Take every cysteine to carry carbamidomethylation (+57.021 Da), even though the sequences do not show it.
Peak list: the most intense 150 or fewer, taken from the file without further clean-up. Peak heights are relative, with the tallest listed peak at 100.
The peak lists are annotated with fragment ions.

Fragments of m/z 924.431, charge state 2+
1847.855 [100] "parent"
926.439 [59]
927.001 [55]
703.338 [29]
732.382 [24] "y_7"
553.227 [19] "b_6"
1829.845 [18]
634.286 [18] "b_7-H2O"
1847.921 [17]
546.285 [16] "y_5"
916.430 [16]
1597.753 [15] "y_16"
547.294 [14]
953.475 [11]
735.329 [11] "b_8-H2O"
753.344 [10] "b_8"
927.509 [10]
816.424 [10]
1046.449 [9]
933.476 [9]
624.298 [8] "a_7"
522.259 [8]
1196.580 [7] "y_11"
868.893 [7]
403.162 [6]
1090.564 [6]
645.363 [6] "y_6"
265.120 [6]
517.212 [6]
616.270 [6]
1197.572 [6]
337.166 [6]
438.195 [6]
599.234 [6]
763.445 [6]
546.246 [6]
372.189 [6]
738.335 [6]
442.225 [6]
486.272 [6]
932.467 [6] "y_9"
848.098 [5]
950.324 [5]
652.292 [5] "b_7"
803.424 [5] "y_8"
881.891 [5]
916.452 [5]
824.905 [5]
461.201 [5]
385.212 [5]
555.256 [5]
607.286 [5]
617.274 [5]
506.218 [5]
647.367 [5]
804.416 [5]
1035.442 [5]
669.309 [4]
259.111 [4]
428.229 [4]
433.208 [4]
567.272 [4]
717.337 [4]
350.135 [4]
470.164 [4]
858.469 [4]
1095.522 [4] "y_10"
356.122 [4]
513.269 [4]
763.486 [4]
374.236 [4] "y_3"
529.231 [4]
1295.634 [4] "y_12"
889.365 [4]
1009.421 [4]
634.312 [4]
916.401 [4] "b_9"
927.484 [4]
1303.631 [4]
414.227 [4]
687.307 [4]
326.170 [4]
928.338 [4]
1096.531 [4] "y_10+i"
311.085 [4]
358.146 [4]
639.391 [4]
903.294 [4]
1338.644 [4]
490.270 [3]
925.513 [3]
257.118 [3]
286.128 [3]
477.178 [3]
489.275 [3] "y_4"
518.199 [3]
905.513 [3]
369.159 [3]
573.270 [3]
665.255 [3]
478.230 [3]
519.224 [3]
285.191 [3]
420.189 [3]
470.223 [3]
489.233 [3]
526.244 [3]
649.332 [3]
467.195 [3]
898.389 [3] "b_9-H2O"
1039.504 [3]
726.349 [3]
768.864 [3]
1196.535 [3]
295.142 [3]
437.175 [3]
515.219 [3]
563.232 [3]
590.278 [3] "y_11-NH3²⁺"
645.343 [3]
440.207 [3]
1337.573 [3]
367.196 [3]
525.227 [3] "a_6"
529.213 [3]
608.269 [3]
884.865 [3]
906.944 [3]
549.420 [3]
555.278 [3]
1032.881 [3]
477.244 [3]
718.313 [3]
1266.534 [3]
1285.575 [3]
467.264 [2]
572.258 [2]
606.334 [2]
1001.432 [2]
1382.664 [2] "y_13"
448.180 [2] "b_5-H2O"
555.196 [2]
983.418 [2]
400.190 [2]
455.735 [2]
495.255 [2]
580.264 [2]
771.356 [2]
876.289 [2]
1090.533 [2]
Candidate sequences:
1. YSGSASVTYEASVGDNLK (0.99)
Modified residues: none
Theoretical neutral mass: 1846.8585 Da
Bonds covered: 12 of 17
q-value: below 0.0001
Observed mass: 1846.847 Da
Order taken from the database: Y1-S2, G3-A5, N16-K18

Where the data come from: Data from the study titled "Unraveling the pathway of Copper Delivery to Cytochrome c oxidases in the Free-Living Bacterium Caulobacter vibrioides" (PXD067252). The sample derives from Caulobacter vibrioides NA1000. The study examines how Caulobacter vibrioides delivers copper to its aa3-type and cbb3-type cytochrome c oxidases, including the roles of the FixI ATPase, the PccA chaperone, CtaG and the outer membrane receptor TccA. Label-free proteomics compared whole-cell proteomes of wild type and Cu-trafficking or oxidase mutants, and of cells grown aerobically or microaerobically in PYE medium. Sample details: strain: NA1000; material: whole cells. The proteins were cleaved with trypsin. MS instrument: timsTOF Pro.